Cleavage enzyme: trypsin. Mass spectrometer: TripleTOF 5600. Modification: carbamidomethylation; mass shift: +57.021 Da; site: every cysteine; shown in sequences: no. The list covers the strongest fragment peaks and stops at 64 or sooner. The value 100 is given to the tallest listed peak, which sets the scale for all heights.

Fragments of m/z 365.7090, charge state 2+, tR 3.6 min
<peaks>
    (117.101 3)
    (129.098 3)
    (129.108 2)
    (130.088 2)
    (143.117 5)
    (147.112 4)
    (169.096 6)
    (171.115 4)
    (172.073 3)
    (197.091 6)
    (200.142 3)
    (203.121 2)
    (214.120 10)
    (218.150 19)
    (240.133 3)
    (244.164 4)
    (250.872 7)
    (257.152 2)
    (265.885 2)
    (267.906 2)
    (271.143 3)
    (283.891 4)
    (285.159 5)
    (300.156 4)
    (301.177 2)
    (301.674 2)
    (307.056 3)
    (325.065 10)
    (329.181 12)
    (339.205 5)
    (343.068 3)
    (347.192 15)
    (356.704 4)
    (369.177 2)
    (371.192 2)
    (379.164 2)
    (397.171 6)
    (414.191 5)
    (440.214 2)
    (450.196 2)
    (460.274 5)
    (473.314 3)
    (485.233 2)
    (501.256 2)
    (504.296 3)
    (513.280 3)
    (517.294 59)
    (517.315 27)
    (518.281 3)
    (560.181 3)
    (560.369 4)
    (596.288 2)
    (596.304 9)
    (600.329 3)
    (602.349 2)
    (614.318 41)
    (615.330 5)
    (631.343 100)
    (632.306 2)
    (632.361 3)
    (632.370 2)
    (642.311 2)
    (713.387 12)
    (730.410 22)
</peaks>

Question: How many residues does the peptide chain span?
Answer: 7 residues.

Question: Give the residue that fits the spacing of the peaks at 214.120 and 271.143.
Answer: The interval measures 57.023 and matches glycine (G), residue mass 57.021.

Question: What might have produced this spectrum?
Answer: VNGLEAK
Match confidence: very strong, 99%

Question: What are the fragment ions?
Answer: y_6 = 631.343, y_5 = 517.294, y_6-NH3 = 614.318, precursor = 730.410, y_2 = 218.150, y_3 = 347.192, y_3-H2O = 329.181, b_2 = 214.120, b_2-NH3 = 197.091, y_4 = 460.274, int. GLE = 300.156, y_1 = 147.112, precursor-H2O++ = 356.704, b_3 = 271.143, int. NG = 172.073, int. GLEA = 371.192, y_1-NH3 = 130.088

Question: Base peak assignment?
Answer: For m/z 631.343, the assignment is y_6: the last 6 residues (NGLEAK), charge 1+.